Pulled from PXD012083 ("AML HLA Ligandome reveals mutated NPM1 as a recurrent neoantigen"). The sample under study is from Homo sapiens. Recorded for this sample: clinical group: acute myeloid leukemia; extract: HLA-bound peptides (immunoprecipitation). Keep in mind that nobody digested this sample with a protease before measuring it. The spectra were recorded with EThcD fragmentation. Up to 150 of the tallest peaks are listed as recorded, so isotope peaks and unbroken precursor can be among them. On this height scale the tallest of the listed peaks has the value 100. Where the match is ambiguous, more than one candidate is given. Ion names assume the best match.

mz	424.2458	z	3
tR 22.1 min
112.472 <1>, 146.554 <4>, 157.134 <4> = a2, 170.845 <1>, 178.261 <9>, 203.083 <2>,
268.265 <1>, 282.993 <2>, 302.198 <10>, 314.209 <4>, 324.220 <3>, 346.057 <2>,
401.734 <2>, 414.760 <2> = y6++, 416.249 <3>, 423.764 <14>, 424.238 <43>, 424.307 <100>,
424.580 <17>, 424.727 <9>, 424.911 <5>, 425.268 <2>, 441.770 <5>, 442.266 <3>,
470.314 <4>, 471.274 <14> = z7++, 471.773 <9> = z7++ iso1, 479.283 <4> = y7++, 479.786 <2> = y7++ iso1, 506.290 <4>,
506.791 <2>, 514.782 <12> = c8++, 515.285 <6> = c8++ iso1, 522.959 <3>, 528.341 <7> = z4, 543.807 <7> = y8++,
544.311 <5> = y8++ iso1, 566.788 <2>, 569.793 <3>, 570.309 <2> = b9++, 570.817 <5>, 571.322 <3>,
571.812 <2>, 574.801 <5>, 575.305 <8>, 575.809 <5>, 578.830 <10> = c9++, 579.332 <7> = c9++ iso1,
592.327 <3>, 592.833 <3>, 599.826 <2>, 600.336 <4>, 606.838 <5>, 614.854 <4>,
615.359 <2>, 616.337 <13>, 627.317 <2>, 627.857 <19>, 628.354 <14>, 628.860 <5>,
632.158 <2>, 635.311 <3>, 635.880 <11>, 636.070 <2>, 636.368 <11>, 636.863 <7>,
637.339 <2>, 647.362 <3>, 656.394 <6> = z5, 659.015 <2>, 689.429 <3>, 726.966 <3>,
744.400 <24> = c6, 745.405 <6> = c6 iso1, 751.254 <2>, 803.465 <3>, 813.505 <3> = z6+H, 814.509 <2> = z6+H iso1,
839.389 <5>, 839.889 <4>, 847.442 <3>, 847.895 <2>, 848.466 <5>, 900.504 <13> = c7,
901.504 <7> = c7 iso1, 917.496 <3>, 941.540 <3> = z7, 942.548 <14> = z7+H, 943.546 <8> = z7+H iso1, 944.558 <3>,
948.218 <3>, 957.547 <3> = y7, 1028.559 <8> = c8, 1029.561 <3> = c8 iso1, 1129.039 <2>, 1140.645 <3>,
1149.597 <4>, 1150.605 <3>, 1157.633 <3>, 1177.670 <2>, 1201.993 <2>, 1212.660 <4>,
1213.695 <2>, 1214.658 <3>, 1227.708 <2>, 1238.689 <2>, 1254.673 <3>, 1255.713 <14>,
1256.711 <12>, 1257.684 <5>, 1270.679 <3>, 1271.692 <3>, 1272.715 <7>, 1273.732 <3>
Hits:
1) ALEERQRQKL 0.99
Elemental formula: C53H95N19O17
Bond coverage: 8 of 9
Protein match: MAP7 domain-containing protein 1 (MAP7D1, Q3KQU3)
Position in protein: 195-204
Observed mass: 1269.716 Da